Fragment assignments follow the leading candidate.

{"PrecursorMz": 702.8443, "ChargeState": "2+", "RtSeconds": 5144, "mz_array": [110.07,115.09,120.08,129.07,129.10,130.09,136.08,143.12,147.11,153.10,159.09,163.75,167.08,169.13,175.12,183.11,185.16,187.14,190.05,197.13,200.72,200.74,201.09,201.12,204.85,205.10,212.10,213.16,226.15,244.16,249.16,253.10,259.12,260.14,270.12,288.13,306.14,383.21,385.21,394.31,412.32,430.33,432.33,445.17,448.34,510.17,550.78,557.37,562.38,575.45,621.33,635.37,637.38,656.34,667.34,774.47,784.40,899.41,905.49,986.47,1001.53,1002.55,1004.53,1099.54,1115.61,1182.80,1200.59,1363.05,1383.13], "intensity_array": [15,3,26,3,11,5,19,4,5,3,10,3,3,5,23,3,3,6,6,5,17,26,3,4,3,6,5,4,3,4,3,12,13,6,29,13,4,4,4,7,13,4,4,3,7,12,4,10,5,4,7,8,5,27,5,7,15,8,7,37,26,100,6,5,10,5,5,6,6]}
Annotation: 175.12 = y1 +R, 621.33 = y5, 784.40 = y6 +Y, 899.41 = y7 +D, 986.47 = y8 +S, 1099.54 = y9 +L, 1200.59 = y10 +T, 205.10 = b2 +FG, 306.14 = b3 +T, 288.13 = b3-H2O, 120.08 = F immonium, 136.08 = Y immonium
Possible sequences:
- FGTLSDYFDAIR [99%]
PTMs: none; Molecular formula: C65H93N15O20; Error: +1.4 ppm; Bonds covered: 7 of 11; Protein match: Alpha-mannosidase (552382, A0A7M7GVQ8); Precursor neutral mass: 1403.674 Da; Residues whose order the peaks leave open: F1-G2, F8-I11

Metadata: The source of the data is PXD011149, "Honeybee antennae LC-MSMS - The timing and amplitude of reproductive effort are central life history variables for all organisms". The sample material stems from Apis mellifera. Enzyme used for proteolysis: trypsin. Run on Q Exactive.